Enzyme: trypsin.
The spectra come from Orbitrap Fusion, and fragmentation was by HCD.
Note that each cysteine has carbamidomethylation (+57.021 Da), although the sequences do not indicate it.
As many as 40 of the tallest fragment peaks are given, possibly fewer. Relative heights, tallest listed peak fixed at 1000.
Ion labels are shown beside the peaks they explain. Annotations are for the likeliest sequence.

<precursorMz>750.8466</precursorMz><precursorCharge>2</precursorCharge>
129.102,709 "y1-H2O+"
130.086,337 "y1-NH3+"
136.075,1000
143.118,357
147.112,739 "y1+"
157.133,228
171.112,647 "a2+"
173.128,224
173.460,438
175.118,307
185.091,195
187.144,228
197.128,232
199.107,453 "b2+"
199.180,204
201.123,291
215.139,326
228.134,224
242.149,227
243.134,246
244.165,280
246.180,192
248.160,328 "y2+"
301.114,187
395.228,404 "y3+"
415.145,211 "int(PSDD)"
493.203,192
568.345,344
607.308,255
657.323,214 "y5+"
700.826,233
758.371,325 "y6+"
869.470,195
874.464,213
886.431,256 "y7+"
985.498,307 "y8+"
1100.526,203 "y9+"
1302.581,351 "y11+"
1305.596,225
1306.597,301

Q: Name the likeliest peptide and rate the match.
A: TPSDDVQTFDFTK
Confidence in the match: 99%
Runners-up: nothing close

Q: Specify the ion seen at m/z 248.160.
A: The annotation at m/z 248.160 is y2+, which stands for the last 2 residues (TK), charge 1+.

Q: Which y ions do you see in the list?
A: y1, y2, y3, y5, y6, y7, y8, y9 and y11.